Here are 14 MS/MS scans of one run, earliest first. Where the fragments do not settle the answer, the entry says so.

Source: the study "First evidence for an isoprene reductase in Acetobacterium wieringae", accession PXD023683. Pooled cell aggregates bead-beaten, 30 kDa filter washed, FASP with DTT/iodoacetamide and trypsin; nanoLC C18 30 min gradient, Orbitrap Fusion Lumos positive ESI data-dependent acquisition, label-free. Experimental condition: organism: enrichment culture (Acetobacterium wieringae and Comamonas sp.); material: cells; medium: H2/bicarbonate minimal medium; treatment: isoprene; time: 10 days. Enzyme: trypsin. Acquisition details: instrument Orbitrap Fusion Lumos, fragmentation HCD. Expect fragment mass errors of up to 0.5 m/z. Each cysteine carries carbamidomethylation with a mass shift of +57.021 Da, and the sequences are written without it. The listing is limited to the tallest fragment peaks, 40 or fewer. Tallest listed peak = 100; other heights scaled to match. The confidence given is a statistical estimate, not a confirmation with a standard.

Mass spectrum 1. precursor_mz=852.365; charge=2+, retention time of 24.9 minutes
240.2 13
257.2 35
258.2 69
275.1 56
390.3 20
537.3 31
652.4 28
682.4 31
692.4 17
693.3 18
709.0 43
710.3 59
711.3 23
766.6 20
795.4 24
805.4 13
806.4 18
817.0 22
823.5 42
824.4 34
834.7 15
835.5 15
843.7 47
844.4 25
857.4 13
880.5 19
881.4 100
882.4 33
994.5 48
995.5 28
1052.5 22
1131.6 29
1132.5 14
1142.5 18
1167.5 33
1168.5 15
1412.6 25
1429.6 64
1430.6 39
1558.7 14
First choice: ATN(deam)GNNHLGGDDFDQK
Confidence: 0.80
Next best: ATNGN(deam)NHLGGDDFDQK (0.10); ATNGNN(deam)HLGGDDFDQK (0.05)
The site of the modification is ambiguous.
Fragment assignments (first sequence):
  257.2 y2-H2O
  258.2 y2-NH3
  275.1 y2
  390.3 y3
  537.3 y4
  652.4 y5
  692.4 b7-H2O
  693.3 b7-NH3
  709.0 y13++
  710.3 b7
  711.3 b7 iso1
  766.6 y14++
  795.4 a8
  805.4 b8-H2O
  806.4 b8-NH3
  817.0 y15++
  823.5 b8
  824.4 y7
  843.7 p-H2O++
  880.5 b9
  881.4 y8
  882.4 y8 iso1
  994.5 y9
  995.5 y9 iso1
  1052.5 b11
  1131.6 y10
  1132.5 y10 iso1
  1167.5 b12
  1168.5 b12 iso1
  1412.6 b14-NH3
  1429.6 b14
  1430.6 b14 iso1

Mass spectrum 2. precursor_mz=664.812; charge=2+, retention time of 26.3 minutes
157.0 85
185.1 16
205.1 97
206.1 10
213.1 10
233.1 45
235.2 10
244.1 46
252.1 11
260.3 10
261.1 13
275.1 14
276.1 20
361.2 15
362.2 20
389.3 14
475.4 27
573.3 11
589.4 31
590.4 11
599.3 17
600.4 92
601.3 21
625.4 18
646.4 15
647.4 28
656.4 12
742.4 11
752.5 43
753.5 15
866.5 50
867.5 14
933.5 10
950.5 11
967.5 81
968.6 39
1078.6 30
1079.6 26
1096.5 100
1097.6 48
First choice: TMETNYNNTLK
Confidence: 0.99
Backbone bonds with an ion: 8 of 10
Termini: one end was not made by the enzyme
Residues the ladder does not order: T1-M2, L10-K11
Fragment assignments:
  205.1 a2
  233.1 b2
  260.3 y2
  361.2 y3
  362.2 b3
  475.4 y4
  589.4 y5
  590.4 y5 iso1
  752.5 y6
  753.5 y6 iso1
  866.5 y7
  867.5 y7 iso1
  950.5 y8-NH3 or b8-H2O
  967.5 y8
  968.6 y8 iso1
  1096.5 y9
  1097.6 y9 iso1

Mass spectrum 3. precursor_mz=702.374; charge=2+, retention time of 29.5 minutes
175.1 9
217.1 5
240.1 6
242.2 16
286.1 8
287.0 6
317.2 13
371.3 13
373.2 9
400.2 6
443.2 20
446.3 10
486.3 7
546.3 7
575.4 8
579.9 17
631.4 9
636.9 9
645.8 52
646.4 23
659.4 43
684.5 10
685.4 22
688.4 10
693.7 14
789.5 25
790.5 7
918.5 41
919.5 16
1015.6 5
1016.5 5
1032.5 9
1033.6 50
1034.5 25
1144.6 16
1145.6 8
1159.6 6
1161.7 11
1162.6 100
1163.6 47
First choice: IKEN(deam)ETLESALR
Confidence: 0.99
Backbone bonds with an ion: 9 of 11
Residues the ladder does not order: S9-L11
Fragment assignments:
  175.1 y1
  242.2 b2
  371.3 b3
  446.3 y4
  486.3 b4
  575.4 y5
  636.9 y11-H2O++
  645.8 y11++
  688.4 y6
  693.7 p-H2O++
  789.5 y7
  790.5 y7 iso1
  918.5 y8
  919.5 y8 iso1
  1015.6 y9-H2O
  1016.5 y9-NH3
  1033.6 y9
  1034.5 y9 iso1
  1144.6 y10-H2O
  1162.6 y10
  1163.6 y10 iso1

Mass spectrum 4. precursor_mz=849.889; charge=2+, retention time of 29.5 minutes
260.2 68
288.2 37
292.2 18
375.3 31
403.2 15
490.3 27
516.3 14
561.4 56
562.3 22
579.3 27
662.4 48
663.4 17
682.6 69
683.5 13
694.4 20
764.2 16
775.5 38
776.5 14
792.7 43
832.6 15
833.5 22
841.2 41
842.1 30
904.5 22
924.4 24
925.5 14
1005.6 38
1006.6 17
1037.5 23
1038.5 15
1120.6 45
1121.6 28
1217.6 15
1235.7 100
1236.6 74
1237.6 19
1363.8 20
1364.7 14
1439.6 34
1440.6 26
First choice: N(deam)GYKDDTELTADDLK
Confidence: 0.80
Fragment assignments:
  260.2 y2
  375.3 y3
  490.3 y4
  561.4 y5
  579.3 b5
  662.4 y6
  663.4 y6 iso1
  682.6 y12++
  694.4 b6
  764.2 y13++
  775.5 y7
  776.5 y7 iso1
  792.7 y14++
  841.2 p-H2O++
  904.5 y8
  924.4 b8
  925.5 b8 iso1
  1005.6 y9
  1006.6 y9 iso1
  1037.5 b9
  1038.5 b9 iso1
  1120.6 y10
  1121.6 y10 iso1
  1217.6 y11-H2O
  1235.7 y11
  1236.6 y11 iso1
  1363.8 y12
  1364.7 y12 iso1
  1439.6 b13
  1440.6 b13 iso1

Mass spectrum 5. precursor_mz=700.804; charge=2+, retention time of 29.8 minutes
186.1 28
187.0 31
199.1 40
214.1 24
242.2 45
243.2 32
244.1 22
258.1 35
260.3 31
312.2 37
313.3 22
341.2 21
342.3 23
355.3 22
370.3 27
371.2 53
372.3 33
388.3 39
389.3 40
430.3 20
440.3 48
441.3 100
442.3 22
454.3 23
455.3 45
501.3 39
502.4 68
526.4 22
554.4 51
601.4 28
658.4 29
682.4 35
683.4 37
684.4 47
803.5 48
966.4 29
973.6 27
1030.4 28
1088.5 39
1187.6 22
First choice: DAALTDTM(ox)DFER
Confidence: 0.35
Fragment assignments:
  187.0 b2
  258.1 b3
  371.2 b4
  454.3 b5-H2O
  1030.4 y8

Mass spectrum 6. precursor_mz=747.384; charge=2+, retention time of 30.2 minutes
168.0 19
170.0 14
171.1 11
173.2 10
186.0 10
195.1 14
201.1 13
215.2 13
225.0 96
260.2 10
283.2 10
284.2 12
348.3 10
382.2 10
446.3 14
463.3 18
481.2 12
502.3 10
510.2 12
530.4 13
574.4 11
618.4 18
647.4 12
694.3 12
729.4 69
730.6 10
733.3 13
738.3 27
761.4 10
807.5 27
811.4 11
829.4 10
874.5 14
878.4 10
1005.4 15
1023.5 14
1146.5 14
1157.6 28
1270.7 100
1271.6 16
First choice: KGDFTAIIGQN(deam)GSGK
Confidence: 0.85
Backbone bonds with an ion: 5 of 14
Residues the ladder does not order: K1-G2, D3-A6, I8-Q10, G12-K15
Fragment assignments:
  168.0 b2-H2O
  186.0 b2
  283.2 b3-H2O
  284.2 b3-NH3
  348.3 y4
  463.3 y5
  733.3 b7
  738.3 p-H2O++
  761.4 y8
  829.4 b8-NH3
  874.5 y9
  1146.5 b11

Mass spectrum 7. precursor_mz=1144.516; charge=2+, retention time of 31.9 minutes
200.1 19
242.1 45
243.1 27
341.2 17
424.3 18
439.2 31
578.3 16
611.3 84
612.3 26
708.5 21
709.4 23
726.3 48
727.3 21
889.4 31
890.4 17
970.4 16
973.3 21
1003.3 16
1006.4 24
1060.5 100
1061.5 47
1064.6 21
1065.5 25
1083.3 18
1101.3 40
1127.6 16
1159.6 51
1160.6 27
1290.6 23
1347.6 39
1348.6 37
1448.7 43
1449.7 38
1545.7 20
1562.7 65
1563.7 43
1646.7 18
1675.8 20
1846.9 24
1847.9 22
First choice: ELAQGNLNTGMVGNYN(deam)GDYTR
Confidence: 0.95
Backbone bonds with an ion: 13 of 20
Residues the ladder does not order: E1-Q4, G5-N6, G17-D18, Y19-R21
Fragment assignments:
  424.3 b4-H2O
  439.2 y3
  611.3 y5
  612.3 y5 iso1
  708.5 b7-H2O
  709.4 b7-NH3
  726.3 y6
  727.3 y6 iso1
  889.4 y7
  890.4 y7 iso1
  970.4 a10
  1003.3 y8
  1060.5 y9
  1061.5 y9 iso1
  1159.6 y10
  1160.6 y10 iso1
  1290.6 y11
  1347.6 y12
  1348.6 y12 iso1
  1448.7 y13
  1449.7 y13 iso1
  1545.7 b15-NH3
  1562.7 y14
  1563.7 y14 iso1
  1675.8 y15
  1846.9 y17
  1847.9 y17 iso1

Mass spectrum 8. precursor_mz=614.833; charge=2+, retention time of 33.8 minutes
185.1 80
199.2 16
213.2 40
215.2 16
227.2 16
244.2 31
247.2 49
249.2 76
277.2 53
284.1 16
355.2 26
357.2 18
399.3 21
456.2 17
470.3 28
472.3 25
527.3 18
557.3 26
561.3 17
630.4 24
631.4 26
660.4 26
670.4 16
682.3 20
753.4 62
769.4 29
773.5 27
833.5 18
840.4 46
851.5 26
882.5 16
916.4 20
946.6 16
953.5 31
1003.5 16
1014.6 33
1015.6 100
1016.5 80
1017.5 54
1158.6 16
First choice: VLN(deam)QLVMDAPK
Confidence: 0.70
Next best: VLNQ(deam)LVMDAPK (0.25)
The site of the modification is ambiguous.
Fragment assignments (first sequence):
  185.1 a2
  213.2 b2
  227.2 y2-NH3
  244.2 y2
  456.2 b4
  561.3 y5
  660.4 y6
  773.5 y7
  1016.5 y9
  1017.5 y9 iso1

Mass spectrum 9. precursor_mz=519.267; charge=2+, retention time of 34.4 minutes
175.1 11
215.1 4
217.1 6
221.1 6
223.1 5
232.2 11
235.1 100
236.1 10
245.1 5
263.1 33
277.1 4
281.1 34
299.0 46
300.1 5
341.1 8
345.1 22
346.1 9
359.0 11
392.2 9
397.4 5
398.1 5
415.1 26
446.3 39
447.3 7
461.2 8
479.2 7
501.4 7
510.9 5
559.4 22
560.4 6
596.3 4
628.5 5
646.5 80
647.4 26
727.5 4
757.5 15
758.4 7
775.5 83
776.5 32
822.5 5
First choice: DFESLTLGR
Confidence: 0.99
Backbone bonds with an ion: 7 of 8
Residues the ladder does not order: D1-F2
Fragment assignments:
  175.1 y1
  215.1 y2-NH3
  232.2 y2
  235.1 a2
  245.1 b2-H2O
  263.1 b2
  345.1 y3
  392.2 b3
  446.3 y4
  447.3 y4 iso1
  461.2 b4-H2O
  479.2 b4
  559.4 y5
  560.4 y5 iso1
  628.5 y6-H2O
  646.5 y6
  647.4 y6 iso1
  757.5 y7-H2O
  775.5 y7
  776.5 y7 iso1

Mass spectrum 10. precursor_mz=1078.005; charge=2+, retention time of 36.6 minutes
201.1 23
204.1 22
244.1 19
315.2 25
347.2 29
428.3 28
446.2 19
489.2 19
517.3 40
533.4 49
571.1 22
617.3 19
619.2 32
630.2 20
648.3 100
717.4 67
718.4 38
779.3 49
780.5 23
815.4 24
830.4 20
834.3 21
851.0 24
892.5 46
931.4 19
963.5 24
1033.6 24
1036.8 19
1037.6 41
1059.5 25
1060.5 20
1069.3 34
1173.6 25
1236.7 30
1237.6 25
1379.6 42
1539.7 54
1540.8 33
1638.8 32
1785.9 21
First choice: LGAGAFVCGEETALMN(deam)SIEGK
Confidence: 0.99
Backbone bonds with an ion: 11 of 20
Residues the ladder does not order: L1-A5, G9-T12, I18-E19, G20-K21
Fragment assignments:
  204.1 y2
  315.2 y3-H2O
  428.3 y4-H2O
  446.2 y4
  489.2 a6
  517.3 b6
  533.4 y5
  648.3 y6
  779.3 y7
  780.5 y7 iso1
  815.4 b9-H2O
  892.5 y8
  963.5 y9
  1069.3 p-H2O++
  1379.6 y13
  1539.7 y14
  1540.8 y14 iso1
  1638.8 y15
  1785.9 y16

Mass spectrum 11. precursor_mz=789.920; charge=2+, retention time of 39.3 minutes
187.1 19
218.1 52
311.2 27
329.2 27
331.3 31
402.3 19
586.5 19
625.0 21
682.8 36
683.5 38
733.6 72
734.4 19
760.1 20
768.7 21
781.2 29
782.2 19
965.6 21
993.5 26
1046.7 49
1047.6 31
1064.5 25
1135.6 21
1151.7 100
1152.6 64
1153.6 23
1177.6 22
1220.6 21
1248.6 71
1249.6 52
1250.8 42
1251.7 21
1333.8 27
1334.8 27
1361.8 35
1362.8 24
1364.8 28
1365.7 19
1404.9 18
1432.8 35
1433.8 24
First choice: ITNVGELEDALALAK with a sodium ion in place of a proton (+21.982 Da); the site is not settled
Confidence: 0.90
Fragment assignments:
  187.1 a2
  218.1 y2
  311.2 b3-H2O
  329.2 b3
  331.3 y3
  402.3 y4
  586.5 y6
  682.8 y13++
  733.6 y14++
  781.2 p-H2O++
  965.6 y9
  993.5 b9
  1064.5 b10
  1151.7 y11
  1152.6 y11 iso1
  1177.6 b11
  1220.6 a12
  1248.6 b12
  1249.6 b12 iso1
  1250.8 y12
  1251.7 y12 iso1
  1333.8 a13
  1361.8 b13
  1362.8 b13 iso1
  1364.8 y13
  1365.7 y13 iso1
  1432.8 b14
  1433.8 b14 iso1

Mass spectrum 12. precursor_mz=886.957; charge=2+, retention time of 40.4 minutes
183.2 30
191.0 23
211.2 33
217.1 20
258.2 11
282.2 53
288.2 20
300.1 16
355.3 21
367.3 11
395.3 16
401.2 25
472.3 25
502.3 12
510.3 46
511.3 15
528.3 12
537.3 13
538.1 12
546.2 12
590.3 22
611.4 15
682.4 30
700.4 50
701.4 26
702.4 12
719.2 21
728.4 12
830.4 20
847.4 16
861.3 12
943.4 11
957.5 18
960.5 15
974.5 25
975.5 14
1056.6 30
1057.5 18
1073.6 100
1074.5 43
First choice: ILQENFDNVPIALDTA
Confidence: 0.45
Next best: LLQENFDNVPIALDTA (0.45)
The I/L forms fit the peaks equally well.
Fragment assignments (first sequence):
  191.0 y2
  288.2 y3-H2O
  355.3 b3
  401.2 y4-H2O
  472.3 y5-H2O
  682.4 y7-H2O
  700.4 y7
  701.4 y7 iso1
  728.4 b6-NH3
  957.5 b8-NH3
  974.5 b8
  975.5 b8 iso1
  1056.6 b9-NH3
  1057.5 b9-NH3 iso1
  1073.6 b9
  1074.5 b9 iso1

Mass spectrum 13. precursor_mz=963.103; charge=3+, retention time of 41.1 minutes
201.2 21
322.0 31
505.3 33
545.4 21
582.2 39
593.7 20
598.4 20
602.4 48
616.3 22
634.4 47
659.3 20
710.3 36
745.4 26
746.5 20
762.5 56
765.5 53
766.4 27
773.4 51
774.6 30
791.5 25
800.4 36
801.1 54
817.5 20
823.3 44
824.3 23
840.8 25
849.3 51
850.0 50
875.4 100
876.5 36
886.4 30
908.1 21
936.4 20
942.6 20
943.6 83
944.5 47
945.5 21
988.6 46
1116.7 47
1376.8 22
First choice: no confident match

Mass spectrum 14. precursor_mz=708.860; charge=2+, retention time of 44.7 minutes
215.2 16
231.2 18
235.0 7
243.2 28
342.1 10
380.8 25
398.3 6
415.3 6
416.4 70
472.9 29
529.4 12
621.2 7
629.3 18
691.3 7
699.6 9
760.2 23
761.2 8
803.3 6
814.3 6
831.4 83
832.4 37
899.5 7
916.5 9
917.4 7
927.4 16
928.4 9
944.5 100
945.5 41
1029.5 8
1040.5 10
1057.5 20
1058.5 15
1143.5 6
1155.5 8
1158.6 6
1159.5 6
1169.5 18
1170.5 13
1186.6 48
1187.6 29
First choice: (carb)-RGDGAEMAIIELV
Confidence: 0.45
Fragment assignments:
  231.2 y2
  342.1 y3-H2O
  380.8 b7++
  416.4 b8++
  472.9 b9++
  529.4 b10++
  629.3 b6
  760.2 b7
  761.2 b7 iso1
  803.3 a8
  814.3 b8-NH3
  831.4 b8
  832.4 b8 iso1
  899.5 y8-H2O
  916.5 a9
  927.4 b9-NH3
  928.4 b9-NH3 iso1
  944.5 b9
  945.5 b9 iso1
  1029.5 a10
  1040.5 b10-NH3
  1057.5 b10
  1058.5 b10 iso1
  1143.5 y11-NH3
  1158.6 a11
  1169.5 b11-NH3
  1170.5 b11-NH3 iso1
  1186.6 b11
  1187.6 b11 iso1